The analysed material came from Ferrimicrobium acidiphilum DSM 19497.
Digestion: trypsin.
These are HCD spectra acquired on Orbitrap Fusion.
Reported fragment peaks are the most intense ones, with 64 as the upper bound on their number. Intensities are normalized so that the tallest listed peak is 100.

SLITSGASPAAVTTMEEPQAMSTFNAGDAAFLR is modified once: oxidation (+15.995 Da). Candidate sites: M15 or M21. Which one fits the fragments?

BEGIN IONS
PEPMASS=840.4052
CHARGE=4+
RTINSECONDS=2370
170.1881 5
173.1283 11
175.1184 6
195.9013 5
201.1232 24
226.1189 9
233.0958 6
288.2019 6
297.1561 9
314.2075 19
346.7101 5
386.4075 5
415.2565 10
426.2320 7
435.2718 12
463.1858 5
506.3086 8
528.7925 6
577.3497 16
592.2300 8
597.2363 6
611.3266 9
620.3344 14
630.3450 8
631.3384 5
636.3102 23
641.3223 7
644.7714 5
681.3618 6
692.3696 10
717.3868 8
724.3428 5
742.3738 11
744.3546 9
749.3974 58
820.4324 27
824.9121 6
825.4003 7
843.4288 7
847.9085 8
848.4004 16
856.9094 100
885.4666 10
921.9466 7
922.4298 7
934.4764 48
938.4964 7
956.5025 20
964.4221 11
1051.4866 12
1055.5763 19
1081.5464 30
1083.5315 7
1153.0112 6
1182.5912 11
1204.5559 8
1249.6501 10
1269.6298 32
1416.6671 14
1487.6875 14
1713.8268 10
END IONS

The answer is M21, corresponding to SLITSGASPAAVTTMEEPQAM(ox)STFNAGDAAFLR. The fragment evidence, y16²⁺ at 856.9094, y13 at 1416.6671 and y14 at 1487.6875, agrees with M21 but not with M15.

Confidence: very strong, 99%
Matched peaks:
mz,ion
175.1184,y1
288.2019,y2
435.2718,y3
506.3086,y4
577.3497,y5
692.3696,y6
749.3974,y7
820.4324,y8
934.4764,y9
1081.5464,y10
1182.5912,y11
1269.6298,y12
1416.6671,y13
1487.6875,y14
744.3546,y14²⁺
856.9094,y16²⁺
1051.4866,y19²⁺
201.1232,b2
314.2075,b3
415.2565,b4
630.3450,b7
717.3868,b8
885.4666,b10
956.5025,b11
1055.5763,b12
824.9121,y16-CH4SO²⁺
847.9085,y16-H2O²⁺
848.4004,y16-NH3²⁺
938.4964,b11-H2O
173.1283,a2
226.1189,internal-PQ
233.0958,internal-TM
297.1561,internal-PQA
463.1858,internal-TTME